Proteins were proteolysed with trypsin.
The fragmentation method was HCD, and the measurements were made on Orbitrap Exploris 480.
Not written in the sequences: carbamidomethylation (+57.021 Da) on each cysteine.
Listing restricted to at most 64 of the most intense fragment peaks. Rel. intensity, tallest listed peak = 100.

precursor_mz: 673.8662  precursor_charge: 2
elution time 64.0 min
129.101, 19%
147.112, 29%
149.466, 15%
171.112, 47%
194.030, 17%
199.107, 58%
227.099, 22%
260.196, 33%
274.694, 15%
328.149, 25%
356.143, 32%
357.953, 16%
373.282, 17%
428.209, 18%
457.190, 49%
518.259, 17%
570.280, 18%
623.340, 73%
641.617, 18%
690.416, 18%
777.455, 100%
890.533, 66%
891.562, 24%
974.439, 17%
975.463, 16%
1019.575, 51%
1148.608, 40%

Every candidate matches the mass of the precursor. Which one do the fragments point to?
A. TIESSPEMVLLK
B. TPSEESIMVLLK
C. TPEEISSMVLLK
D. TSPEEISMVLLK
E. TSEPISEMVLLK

C, which is TPEEISSMVLLK. Matched b and y ions per candidate: 5 for A, 7 for B, 14 for C, 6 for D and 5 for E.

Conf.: 0.99
Peak annotations: {"129.10": "y1-H2O", "147.11": "y1", "171.11": "a2", "199.11": "b2", "260.20": "y2", "328.15": "b3", "356.14": "internal PEE", "373.28": "y3", "457.19": "b4", "570.28": "b5", "623.34": "y11++", "690.42": "y6", "777.46": "y7", "890.53": "y8", "974.44": "b9", "1019.58": "y9", "1148.61": "y10"}